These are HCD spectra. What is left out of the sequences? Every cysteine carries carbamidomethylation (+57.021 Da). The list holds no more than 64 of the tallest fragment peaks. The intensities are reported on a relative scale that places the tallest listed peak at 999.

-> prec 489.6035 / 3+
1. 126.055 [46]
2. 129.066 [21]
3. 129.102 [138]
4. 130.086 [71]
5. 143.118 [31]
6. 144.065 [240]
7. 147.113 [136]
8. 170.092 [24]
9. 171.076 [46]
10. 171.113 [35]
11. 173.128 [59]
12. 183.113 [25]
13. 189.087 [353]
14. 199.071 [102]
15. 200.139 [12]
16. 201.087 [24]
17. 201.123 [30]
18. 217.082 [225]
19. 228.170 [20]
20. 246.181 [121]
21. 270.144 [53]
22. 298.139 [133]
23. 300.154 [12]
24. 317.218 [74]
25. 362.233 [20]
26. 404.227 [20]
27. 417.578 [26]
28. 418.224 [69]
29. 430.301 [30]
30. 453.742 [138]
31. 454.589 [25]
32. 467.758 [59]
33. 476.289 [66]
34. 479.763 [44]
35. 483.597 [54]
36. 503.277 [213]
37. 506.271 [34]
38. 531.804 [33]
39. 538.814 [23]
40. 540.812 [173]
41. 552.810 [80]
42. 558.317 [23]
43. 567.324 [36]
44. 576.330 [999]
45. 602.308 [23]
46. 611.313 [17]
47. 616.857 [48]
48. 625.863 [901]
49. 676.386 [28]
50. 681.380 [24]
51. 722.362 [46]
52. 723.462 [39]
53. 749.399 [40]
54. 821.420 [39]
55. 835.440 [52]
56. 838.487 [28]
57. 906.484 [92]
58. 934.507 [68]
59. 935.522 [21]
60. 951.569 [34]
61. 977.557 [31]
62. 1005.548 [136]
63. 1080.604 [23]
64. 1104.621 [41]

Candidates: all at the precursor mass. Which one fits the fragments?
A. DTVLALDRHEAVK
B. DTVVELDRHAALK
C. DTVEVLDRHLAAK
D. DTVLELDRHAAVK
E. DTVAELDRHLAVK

E, which is DTVAELDRHLAVK. b and y ions with a match: 8 for A, 5 for B, 5 for C, 8 for D and 16 for E.

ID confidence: 99%
Assignments: y1-18 at 129.102; y1-17 at 130.086; internal VA-28 at 143.118; y1 at 147.113; internal VA at 171.113; internal TV-28 at 173.128; internal TV-18 at 183.113; a2 at 189.087; b2-18 at 199.071; internal AE at 201.087; internal TV at 201.123; b2 at 217.082; y2-18 at 228.170; y2 at 246.181; b3-18 at 298.139; internal VAE at 300.154; y3 at 317.218; y6^2 at 362.233; y11^3 at 417.578; y4 at 430.301; y8^2 at 476.289; p-18^3 at 483.597; y9-18^2 at 531.804; y9^2 at 540.812; y10-18^2 at 567.324; y10^2 at 576.330; b11-18^2 at 602.308; b11^2 at 611.313; y11-18^2 at 616.857; y11^2 at 625.863; y12^2 at 676.386; y6 at 723.462; y7 at 838.487; y8 at 951.569; y9 at 1080.604